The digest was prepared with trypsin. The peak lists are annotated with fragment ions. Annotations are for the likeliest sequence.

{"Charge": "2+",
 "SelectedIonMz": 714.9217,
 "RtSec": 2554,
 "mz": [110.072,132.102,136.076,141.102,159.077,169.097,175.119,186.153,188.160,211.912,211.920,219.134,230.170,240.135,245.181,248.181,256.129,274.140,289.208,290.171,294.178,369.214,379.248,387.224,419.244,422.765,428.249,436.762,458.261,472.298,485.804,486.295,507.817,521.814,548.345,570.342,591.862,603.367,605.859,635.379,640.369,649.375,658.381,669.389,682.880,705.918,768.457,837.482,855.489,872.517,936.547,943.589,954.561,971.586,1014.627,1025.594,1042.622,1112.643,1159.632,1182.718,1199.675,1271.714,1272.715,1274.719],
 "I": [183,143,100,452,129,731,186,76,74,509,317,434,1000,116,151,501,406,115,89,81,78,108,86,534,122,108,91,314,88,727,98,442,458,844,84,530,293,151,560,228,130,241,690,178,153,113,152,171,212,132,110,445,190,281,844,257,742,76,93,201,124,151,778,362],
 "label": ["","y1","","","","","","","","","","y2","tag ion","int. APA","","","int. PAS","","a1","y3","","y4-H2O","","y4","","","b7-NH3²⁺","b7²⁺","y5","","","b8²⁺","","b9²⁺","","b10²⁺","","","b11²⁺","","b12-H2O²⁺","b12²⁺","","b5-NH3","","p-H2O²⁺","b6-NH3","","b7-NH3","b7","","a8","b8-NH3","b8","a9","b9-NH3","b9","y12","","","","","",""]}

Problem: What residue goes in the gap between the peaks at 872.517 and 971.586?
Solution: Observed difference: 99.069. Matching residue: valine (V). Residue mass: 99.068.

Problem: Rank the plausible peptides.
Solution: (+229.16)-SGGRVVSVAPASL (confidence 0.99)

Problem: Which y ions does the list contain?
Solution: y1, y2, y3, y4, y5 and y12.

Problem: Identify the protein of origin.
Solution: Phycobilisome rod linker polypeptide (Synpcc7942_1050, Q31PD9), residues 277 to 289 (shared; other genes: 1).